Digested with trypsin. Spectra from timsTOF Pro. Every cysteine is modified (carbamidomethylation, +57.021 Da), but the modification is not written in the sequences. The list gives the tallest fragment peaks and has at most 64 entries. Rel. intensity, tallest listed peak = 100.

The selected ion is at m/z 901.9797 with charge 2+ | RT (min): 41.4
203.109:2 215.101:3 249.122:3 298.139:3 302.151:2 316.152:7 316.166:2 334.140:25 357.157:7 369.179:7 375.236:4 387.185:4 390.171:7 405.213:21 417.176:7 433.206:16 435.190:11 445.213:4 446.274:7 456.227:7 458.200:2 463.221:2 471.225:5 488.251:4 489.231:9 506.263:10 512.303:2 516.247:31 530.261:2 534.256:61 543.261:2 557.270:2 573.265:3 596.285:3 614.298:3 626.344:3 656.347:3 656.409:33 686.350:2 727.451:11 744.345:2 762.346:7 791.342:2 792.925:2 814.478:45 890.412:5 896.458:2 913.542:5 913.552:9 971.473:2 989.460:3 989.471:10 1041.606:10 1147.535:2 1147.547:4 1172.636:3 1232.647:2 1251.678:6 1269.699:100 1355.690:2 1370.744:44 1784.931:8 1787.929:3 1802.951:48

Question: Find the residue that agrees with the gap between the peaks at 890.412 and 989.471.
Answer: A residue mass of 99.068, that of valine (V), matches the observed gap of 99.059.

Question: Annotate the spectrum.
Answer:
internal-DV: 215.101
internal-DVT-18: 298.139
internal-DVT: 316.152
b_3: 334.140
internal-PMQ: 357.157
y_3: 375.236
internal-ADVT: 387.185
a_4: 405.213
b_4: 433.206
y_4: 446.274
internal-PMQV: 456.227
a_5: 506.263
y_10-18(2+): 512.303
b_5-18: 516.247
b_5: 534.256
internal-PMQVS: 543.261
internal-PMQVSA: 614.298
y_12-18(2+): 626.344
y_6: 656.409
y_7: 727.451
b_7-18: 744.345
b_7: 762.346
y_15(2+): 792.925
y_8: 814.478
b_8: 890.412
y_9: 913.542
b_9-18: 971.473
b_9: 989.471
y_10: 1041.606
b_11: 1147.547
y_11: 1172.636
y_12-18: 1251.678
y_12: 1269.699
y_13: 1370.744
parent: 1802.951

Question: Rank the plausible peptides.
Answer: FADVTPMQVSAPIASLR
Reliability: confident
Lower-ranked matches: none found

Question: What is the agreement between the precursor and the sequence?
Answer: Calculated m/z 901.9771 implies an error of +2.9 ppm.

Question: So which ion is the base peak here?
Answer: The signal at m/z 1269.699 is annotated y_12: the last 12 residues (PMQVSAPIASLR), charge 1+.

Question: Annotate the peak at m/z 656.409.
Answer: m/z 656.409 is due to y_6, that is, the last 6 residues (PIASLR), charge 1+.